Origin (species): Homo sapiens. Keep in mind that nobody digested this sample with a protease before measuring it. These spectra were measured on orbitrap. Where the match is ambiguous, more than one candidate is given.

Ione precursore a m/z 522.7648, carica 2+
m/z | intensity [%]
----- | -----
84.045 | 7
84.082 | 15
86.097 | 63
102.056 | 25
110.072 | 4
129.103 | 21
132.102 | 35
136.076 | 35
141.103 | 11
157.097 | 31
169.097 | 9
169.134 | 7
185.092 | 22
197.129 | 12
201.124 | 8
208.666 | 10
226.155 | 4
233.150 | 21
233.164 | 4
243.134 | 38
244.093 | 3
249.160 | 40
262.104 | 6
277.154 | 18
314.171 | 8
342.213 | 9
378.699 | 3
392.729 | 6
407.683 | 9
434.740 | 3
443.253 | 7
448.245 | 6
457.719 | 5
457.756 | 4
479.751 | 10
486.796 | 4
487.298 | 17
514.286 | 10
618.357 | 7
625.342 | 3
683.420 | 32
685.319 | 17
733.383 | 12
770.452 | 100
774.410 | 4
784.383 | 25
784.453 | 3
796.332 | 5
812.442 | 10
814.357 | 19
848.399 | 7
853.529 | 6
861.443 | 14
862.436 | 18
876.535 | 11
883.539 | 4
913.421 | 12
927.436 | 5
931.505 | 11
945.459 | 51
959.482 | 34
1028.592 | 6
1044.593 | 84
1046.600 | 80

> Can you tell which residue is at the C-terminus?
L/I = leucine or isoleucine.

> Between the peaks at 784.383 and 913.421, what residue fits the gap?
Measured gap 129.038 versus residue mass 129.043: a match to glutamate (E).

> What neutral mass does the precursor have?
The calculation (m/z − 1.00728) × 2 returns 1043.515 Da.

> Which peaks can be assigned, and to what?
132.102 = y1 +L, 848.399 = y7, 945.459 = y8 +P, 197.129 = b2 +VP, 784.383 = b7, 913.421 = b8 +E, 243.134 = y2-H2O, 927.436 = y8-H2O, 169.134 = a2, 685.319 = PKENSE internal, 84.045 = imm E-H2O, 84.082 = imm K-NH3, 86.097 = imm L/I, 102.056 = imm E

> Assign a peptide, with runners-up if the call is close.
1. VPKENSEEL (confidence 98%)

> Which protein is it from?
Cingulin-like protein 1 (CGNL1, Q0VF96), residues 93 to 101.